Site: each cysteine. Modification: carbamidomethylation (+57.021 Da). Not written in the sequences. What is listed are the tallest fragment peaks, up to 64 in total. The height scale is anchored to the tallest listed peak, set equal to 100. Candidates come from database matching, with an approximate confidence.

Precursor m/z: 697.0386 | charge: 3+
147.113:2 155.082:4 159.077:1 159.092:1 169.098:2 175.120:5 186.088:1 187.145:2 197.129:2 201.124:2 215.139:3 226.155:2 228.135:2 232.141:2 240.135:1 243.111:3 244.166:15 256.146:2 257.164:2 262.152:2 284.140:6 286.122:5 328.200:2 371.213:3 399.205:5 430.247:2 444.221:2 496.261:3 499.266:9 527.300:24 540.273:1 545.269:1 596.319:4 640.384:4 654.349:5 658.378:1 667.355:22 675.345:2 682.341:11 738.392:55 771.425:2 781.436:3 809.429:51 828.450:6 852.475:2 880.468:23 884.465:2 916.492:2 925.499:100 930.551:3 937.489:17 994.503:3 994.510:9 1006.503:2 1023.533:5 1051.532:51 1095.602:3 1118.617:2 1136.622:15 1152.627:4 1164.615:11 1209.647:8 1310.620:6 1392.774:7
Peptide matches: {"RAEAAPAAAAGGGIPGMLPWPK": 0.99}
Chemical formula: C94H149N27O25S; Theoretical neutral mass: 2088.0939 Da; Precursor error: +0.1 ppm; Matched intensity: 88%; Bonds covered: 17 of 21; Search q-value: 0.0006; Measured neutral mass: 2088.094 Da; Order taken from the database: R1-A5
Fragment annotation:
y1: 147.113
PG internal: 155.082
Imm-W: 159.092
AP internal: 169.098
AGG internal: 186.088
y2-H2O: 226.155
GGI internal: 228.135
AAP internal: 240.135
AGGG internal: 243.111
y2: 244.166
PW-CO internal: 256.146
PW internal: 284.140
PGM internal: 286.122
IPGM internal: 399.205
y3: 430.247
PGMLP internal: 496.261
b5: 499.266
y4: 527.300
b6: 596.319
y5: 640.384
b7: 667.355
PGMLPW internal: 682.341
b8: 738.392
y6: 771.425
a9: 781.436
b9: 809.429
y7: 828.450
a10: 852.475
b10: 880.468
y8: 925.499
b11: 937.489
b12: 994.503
a13: 1023.533
b13: 1051.532
y10: 1095.602
a14: 1136.622
y11: 1152.627
b14: 1164.615
y12: 1209.647

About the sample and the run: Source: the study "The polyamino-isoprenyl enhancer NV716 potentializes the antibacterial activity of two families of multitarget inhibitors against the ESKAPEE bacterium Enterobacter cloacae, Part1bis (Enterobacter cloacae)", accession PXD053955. The sample was sourced from Enterobacter cloacae. Proteolysis: trypsin. The measurements were made on Q Exactive Plus. Charge deconvolution was applied to those fragments whose charge was readable.